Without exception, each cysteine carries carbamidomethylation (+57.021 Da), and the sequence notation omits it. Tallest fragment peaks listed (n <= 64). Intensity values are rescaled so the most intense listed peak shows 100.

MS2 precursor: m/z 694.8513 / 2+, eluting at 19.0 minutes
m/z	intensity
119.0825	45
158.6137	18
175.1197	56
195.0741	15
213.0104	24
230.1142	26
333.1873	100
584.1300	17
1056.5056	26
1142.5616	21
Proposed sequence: TQPDFVRPDSAR
Confidence: probable
PTMs: none | Formula: C59H93N19O20 | Calculated mass: 1387.6844 Da | Explained intensity: 66% | Bond coverage: 3 of 11 | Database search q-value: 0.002 | Protein match: Methionine--tRNA ligase (metG, A0AAJ5V8S7) | Location: 187-198 | Residues the ladder does not order: T1-Q2, P3-D9, S10-A11
Ion assignments:
175.1197,y1
230.1142,b2
333.1873,y3
1056.5056,b9
1142.5616,y10-NH3

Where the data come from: Species: Microbacterium sp. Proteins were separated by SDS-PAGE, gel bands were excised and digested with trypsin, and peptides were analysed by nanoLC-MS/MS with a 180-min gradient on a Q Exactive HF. Sample details: strain: HG3. Digestion protease: trypsin. Instrument for these spectra: Q Exactive HF.